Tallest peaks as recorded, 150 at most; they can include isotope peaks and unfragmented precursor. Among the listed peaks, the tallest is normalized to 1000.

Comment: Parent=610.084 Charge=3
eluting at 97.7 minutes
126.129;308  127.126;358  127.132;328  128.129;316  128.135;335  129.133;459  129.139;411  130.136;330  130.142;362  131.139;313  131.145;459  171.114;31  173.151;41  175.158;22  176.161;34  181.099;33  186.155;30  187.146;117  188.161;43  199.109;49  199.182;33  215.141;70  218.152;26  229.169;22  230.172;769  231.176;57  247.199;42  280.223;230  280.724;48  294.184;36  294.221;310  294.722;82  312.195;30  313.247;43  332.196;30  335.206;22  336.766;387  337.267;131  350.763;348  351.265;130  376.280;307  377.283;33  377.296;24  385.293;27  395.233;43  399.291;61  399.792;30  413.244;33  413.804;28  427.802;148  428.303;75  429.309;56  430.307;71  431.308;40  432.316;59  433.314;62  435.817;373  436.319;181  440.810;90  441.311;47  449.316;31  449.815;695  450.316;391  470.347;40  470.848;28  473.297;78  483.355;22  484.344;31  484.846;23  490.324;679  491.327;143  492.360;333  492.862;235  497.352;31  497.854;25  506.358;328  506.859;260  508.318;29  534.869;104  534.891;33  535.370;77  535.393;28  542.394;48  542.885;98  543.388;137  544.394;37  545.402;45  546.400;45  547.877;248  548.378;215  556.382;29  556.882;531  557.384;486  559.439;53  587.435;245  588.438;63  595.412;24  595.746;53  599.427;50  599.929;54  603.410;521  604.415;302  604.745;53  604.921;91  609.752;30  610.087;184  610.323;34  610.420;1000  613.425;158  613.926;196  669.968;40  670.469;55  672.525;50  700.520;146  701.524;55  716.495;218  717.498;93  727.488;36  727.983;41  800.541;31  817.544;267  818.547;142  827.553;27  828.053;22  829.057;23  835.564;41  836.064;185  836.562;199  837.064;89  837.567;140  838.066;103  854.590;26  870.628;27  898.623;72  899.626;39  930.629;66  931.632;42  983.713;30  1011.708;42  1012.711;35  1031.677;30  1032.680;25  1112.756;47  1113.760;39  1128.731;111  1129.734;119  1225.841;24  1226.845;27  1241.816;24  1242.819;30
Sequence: (+229.16)-K(+229.16)LPTITLLNK(+229.16)
Reliability: firm, 99%
Formula: C77[13C]12H157N16[15N]3O20
Calculated monoisotopic mass: 1827.2166 Da
Share of listed intensity explained: 70%
Cleavages seen: 9 of 9
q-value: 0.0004
Protein match: RNAP delta factor (Dhaf_4845, B8FZ88)
Neutral mass: 1827.230 Da
Assignments:
y1	376.280
y2	490.324
y3	603.410
y4	716.495
y5	817.544
y6	930.629
y7	1031.677
y8	1128.731
y9	1241.816
b1	587.435
b1++	294.221
b2	700.520
b2++	350.763
b3++	399.291
b4	898.623
b4++	449.815
b5	1011.708
b5++	506.358
b6	1112.756
b6++	556.882
b7	1225.841
b7++	613.425
b8++	669.968
y2-NH3	473.297
b4-H2O++	440.810
b5-H2O++	497.352
b6-H2O++	547.877
a1	559.439
a2	672.525
a4	870.628
a5	983.713
p+++	610.087
internal-PT-CO	171.114
internal-PT-H2O	181.099
internal-TI-CO	187.146
internal-PT	199.109
internal-TI	215.141
internal-LPT-H2O	294.184
internal-LPT	312.195
internal-PTIT	413.244
internal-ITLL	441.311
intact tag	230.172
reporter ion	126.129
reporter ion	127.126
reporter ion	127.132
reporter ion	128.129
reporter ion	128.135
reporter ion	129.133
reporter ion	129.139
reporter ion	130.136
reporter ion	130.142
reporter ion	131.139
reporter ion	131.145
intact tag 13C	231.176
b1++ 13C	294.722
b2++ 13C	351.265
y1 13C	377.283
b3++ 13C	399.792
b4++ 13C	450.316
y2 13C	491.327
b5-H2O++ 13C	497.854
b5++ 13C	506.859
b6-H2O++ 13C	548.378
b6++ 13C	557.384
b1 13C	588.438
y3 13C	604.415
b7++ 13C	613.926
b8++ 13C	670.469
b2 13C	701.524
y4 13C	717.498
y5 13C	818.547
b4 13C	899.626
y6 13C	931.632
b5 13C	1012.711
y7 13C	1032.680
b6 13C	1113.760
y8 13C	1129.734
b7 13C	1226.845
y9 13C	1242.819

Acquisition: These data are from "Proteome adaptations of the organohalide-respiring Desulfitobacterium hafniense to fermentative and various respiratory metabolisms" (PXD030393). organism=Desulfitobacterium hafniense DCB-2. The proteins underwent trypsin digestion. The spectra come from Orbitrap Fusion Lumos, and fragmentation was by HCD.